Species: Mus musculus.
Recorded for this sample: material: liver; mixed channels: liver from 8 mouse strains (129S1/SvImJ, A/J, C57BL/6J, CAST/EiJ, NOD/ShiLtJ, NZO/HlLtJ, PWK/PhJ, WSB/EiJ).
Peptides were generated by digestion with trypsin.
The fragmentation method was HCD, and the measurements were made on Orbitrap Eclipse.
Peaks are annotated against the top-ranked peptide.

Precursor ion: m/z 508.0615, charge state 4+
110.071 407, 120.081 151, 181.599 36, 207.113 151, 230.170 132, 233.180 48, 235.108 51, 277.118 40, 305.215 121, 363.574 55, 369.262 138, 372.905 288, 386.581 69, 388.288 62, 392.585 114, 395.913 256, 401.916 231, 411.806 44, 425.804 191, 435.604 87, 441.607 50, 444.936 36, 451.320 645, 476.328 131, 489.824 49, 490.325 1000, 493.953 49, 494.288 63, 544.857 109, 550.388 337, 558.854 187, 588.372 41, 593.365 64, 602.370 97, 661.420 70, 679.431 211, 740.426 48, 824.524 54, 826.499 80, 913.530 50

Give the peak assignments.
451.320 y1+ | 550.388 y2+ | 679.431 y3+ | 826.499 y4+ | 913.530 y5+ | 369.262 b1++ | 425.804 b2++ | 490.325 b3++ | 558.854 b4++ | 372.905 b4+++ | 602.370 b5++ | 401.916 b5+++ | 740.426 b7++ | 493.953 b7+++ | 661.420 y3-H2O+ | 593.365 b5-H2O++ | 207.113 SF-CO internal | 235.108 SF internal | 277.118 FE internal | 110.071 immonium H | 120.081 immonium F | 305.215 cleaved tag | 494.288 b7+++ iso1

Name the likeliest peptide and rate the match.
* [TMTpro]-K[TMTpro]IEHSFEVK[TMTpro] (99%)

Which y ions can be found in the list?
y1, y2, y3, y4 and y5.